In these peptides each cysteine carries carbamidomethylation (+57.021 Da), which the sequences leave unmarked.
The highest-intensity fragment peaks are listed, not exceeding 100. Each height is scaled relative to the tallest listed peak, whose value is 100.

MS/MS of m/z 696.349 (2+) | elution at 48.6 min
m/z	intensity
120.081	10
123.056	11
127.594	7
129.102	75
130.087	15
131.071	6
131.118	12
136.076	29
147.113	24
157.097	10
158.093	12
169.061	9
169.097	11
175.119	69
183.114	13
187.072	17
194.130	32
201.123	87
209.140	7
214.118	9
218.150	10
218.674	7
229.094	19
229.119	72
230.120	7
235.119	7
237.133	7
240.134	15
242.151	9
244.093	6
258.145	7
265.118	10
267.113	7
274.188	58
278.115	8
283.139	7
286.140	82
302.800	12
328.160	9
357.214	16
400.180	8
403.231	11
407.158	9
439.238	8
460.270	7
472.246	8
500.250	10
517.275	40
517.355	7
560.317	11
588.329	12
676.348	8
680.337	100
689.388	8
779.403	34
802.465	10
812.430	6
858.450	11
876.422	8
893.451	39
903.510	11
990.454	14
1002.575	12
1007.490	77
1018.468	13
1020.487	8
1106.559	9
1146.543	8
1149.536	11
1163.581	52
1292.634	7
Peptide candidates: {"VEGVNNVYNEVR": "firm, 99%"}
Modified residues: none
Chemical formula: C59H94N18O21
Monoisotopic mass: 1390.6841 Da
Backbone bonds with an ion: 11 of 11
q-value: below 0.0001
Source protein: Phospholipid-binding lipoprotein (PMI3689, B4EXN9)
Protein positions: 102-113
Taxon: Proteus mirabilis
Observed mass: 1390.683 Da
Residues the ladder does not order: none
Annotation: y1 (175.119); y2 (274.188); y3 (403.231); y4 (517.275); y5 (680.337); y6 (779.403); y7 (893.451); y8 (1007.490); y9 (1106.559); y10 (1163.581); y11 (1292.634); b2 (229.119); b3 (286.140); y1-NH3 (158.093); y4-NH3 (500.250); y7-NH3 (876.422); y8-NH3 (990.454); y10-NH3 (1146.543); a2 (201.123); a3 (258.145); GV-CO internal (129.102); GV internal (157.097); EG-H2O internal (169.061); EG internal (187.072); VN internal (214.118); NN internal (229.094); NE internal (244.093); YN internal (278.115); VNN internal (328.160); EGVN internal (400.180); YNE internal (407.158); Imm-Y (136.076); b2 13C (230.120)

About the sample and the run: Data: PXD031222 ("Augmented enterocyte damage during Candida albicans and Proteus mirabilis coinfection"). Organisms in this study: Candida albicans and Proteus mirabilis HI4320. Sample details: strain: HI4320; medium: KBM cell culture medium; treatment: none (unconditioned medium); time: 5 h. The enzyme used for digestion was trypsin. Mass spectrometer used: Q Exactive HF.